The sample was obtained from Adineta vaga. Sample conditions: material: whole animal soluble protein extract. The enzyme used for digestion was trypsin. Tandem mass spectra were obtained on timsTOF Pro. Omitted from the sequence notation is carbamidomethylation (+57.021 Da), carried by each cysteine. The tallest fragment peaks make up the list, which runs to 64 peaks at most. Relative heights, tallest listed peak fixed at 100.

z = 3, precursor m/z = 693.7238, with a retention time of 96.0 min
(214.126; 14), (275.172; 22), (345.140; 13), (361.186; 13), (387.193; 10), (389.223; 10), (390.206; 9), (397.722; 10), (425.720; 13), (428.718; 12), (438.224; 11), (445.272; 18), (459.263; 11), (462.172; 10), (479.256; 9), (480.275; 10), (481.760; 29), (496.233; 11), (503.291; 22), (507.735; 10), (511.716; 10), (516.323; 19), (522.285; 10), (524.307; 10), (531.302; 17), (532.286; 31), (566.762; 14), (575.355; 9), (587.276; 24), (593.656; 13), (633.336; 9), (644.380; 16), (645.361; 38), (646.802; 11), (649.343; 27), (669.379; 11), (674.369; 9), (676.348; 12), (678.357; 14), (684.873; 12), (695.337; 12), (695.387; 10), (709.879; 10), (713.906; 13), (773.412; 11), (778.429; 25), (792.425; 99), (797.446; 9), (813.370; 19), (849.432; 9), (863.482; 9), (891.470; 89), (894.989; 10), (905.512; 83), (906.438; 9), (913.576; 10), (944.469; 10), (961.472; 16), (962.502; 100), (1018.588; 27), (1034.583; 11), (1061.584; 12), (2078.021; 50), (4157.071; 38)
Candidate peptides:
1. LQAHDIVNAVLLFEAAVQK (99%)
Mods: none
Molecular formula: C95H155N25O27
Monoisotopic mass: 2078.1524 Da
Precursor mass error: -1.4 ppm
Backbone bonds with an ion: 11 of 18
Measured neutral mass: 2078.150 Da
Peak annotations:
- 275.172: y2
- 445.272: y4
- 516.323: y5
- 645.361: y6
- 792.425: y7
- 905.512: y8
- 1018.588: y9
- 678.357: b6
- 389.223: b7++
- 891.470: b8
- 962.502: b9
- 481.760: b9++
- 1061.584: b10
- 644.380: b12++
- 522.285: b10-H2O++
- 773.412: b14-H2O++
- 863.482: a8
- 390.206: internal LFE
- 503.291: internal LLFE